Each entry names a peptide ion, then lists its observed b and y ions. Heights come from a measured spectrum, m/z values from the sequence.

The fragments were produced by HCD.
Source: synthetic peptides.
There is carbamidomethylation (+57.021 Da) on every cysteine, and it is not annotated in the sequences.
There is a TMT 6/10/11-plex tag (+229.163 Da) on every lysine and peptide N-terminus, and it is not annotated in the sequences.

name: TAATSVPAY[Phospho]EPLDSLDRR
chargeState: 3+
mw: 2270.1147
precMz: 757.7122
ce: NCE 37
peakList:
  175.119: 43  # y1
  223.627: 4  # y3(2+)
  280.169: 3  # y4(2+)
  323.685: 88  # y5(2+)
  331.220: 63  # y2
  381.199: 23  # y6(2+)
  402.255: 19  # b2
  437.741: 2  # y7(2+)
  446.247: 2  # y3
  473.292: 24  # b3
  486.267: 87  # y8(2+)
  550.788: 10  # y9(2+)
  574.340: 35  # b4
  646.363: 16  # y5
  661.372: 100  # b5
  756.348: 39  # y12(2+)
  760.440: 77  # b6
  874.474: 2  # y7
  928.530: 7  # b8
  971.527: 8  # y8
  1049.009: 2  # b17(2+)
  1300.602: 6  # b10
  1511.689: 9  # y12

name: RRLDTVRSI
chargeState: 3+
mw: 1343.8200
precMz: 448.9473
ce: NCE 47
peakList:
  132.102: 35  # y1
  193.639: 6  # b1(2+)
  219.134: 20  # y2
  271.690: 27  # b2(2+)
  328.232: 25  # b3(2+)
  375.235: 65  # y3
  385.745: 100  # b4(2+)
  386.271: 35  # b1
  436.269: 12  # b5(2+)
  474.303: 20  # y4
  485.803: 37  # b6(2+)
  575.351: 55  # y5
  690.378: 35  # y6
  803.462: 16  # y7

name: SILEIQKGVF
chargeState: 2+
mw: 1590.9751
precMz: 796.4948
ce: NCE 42
peakList:
  265.155: 2  # y2
  317.202: 79  # b1
  430.286: 62  # b2
  543.370: 48  # b3
  635.910: 11  # b7(2+)
  664.421: 17  # b8(2+)
  672.413: 100  # b4
  679.434: 27  # y4
  713.955: 4  # b9(2+)
  785.497: 32  # b5
  807.493: 17  # y5
  913.556: 19  # b6
  920.577: 10  # y6
  1049.619: 8  # y7
  1162.703: 7  # y8

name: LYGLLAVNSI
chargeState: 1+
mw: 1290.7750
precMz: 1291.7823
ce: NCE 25
peakList:
  333.177: 1  # y3
  343.254: 13  # b1
  506.318: 22  # b2
  563.339: 10  # b3
  616.366: 1  # y6
  676.423: 44  # b4
  786.472: 2  # y8
  789.507: 77  # b5
  860.544: 92  # b6
  949.535: 6  # y9
  959.613: 100  # b7
  1073.656: 34  # b8
  1160.688: 25  # b9

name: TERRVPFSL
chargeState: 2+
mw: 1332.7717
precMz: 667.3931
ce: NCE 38
peakList:
  132.102: 10  # y1
  219.134: 23  # y2
  331.218: 20  # b1
  386.735: 60  # b4(2+)
  436.269: 28  # b5(2+)
  437.767: 36  # y7(2+)
  460.260: 100  # b2
  463.255: 39  # y4
  502.288: 4  # y8(2+)
  558.330: 33  # b7(2+)
  562.324: 14  # y5
  601.846: 95  # b8(2+)
  616.362: 18  # b3
  718.425: 26  # y6
  772.463: 10  # b4
  871.531: 6  # b5
  874.526: 48  # y7
  1003.568: 4  # y8